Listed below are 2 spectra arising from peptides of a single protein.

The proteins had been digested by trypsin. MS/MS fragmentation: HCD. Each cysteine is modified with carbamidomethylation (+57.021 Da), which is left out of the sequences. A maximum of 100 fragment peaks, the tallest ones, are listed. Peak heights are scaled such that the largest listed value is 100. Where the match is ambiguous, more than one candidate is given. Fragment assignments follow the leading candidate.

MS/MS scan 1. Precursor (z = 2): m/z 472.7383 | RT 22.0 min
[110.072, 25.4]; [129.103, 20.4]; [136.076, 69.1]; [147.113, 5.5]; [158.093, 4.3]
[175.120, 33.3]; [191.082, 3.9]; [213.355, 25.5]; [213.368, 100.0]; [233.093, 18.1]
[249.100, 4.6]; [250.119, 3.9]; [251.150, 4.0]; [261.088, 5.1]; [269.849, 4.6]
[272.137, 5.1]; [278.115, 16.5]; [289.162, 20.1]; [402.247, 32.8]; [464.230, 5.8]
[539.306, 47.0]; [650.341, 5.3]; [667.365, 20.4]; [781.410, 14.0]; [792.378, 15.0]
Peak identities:
110.072 → Imm-H
136.076 → Imm-Y
158.093 → y_1-NH3
175.120 → y_1
250.119 → a_2
251.150 → int HI
261.088 → b_2-NH3
272.137 → y_2-NH3
278.115 → b_2
289.162 → y_2
402.247 → y_3
464.230 → p-NH3++
539.306 → y_4
650.341 → y_5-NH3
667.365 → y_5
781.410 → y_6
Proposed peptide: YNQHINR
P(correct): 0.99
Not ruled out: none close

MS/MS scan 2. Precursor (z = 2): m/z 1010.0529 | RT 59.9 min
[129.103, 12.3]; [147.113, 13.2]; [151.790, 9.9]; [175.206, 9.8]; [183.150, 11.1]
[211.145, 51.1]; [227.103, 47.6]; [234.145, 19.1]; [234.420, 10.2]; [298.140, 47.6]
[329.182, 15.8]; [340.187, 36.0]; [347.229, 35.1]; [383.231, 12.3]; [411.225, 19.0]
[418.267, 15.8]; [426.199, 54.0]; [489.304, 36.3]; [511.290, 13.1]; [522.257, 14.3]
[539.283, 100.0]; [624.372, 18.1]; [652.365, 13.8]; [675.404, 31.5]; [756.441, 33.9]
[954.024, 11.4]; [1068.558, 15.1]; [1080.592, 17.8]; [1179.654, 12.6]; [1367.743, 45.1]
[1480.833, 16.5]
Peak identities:
129.103 → y_1-H2O
147.113 → y_1
183.150 → a_2
211.145 → b_2
227.103 → int PE
234.145 → y_2
298.140 → int PEA
329.182 → int QLS
340.187 → b_3
347.229 → y_3
383.231 → a_4
411.225 → b_4
418.267 → y_4
426.199 → int PEAQ
489.304 → y_5
511.290 → a_5
522.257 → b_5-NH3
539.283 → b_5
624.372 → a_6
652.365 → b_6
675.404 → y_7
1068.558 → b_10
1080.592 → y_10
1179.654 → y_11
1367.743 → y_13
1480.833 → y_14
Proposed peptide: LPEAQLSTVEYISVAALSK
P(correct): 0.99
Not ruled out: none close

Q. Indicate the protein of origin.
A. Solute carrier family 25 member 32 (SLC25A32, Q9H2D1, Homo sapiens).

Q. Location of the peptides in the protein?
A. YNQHINR (210-216), LPEAQLSTVEYISVAALSK (217-235).

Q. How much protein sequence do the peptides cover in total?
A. Of 315 residues, they cover 26 (8%).